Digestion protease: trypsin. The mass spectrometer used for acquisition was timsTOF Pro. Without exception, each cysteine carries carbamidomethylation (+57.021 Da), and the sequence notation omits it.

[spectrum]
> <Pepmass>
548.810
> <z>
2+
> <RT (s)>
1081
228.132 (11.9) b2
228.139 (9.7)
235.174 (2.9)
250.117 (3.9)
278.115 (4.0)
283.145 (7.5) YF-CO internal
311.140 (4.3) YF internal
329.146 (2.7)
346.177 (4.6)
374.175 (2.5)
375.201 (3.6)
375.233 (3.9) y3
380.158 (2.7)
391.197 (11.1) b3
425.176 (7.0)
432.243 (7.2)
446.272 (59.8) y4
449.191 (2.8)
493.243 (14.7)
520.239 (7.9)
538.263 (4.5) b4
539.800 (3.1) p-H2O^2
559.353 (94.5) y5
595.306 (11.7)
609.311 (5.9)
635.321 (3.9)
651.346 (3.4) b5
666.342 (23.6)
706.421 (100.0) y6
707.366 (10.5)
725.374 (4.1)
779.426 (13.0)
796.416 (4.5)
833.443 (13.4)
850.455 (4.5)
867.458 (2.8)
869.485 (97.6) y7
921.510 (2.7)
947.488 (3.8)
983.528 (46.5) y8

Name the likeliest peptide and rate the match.
INYFIATVR (99%)

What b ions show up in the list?
b2, b3, b4 and b5.

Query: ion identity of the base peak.
The peak at m/z 706.421 is y6: the last 6 residues (FIATVR), charge 1+.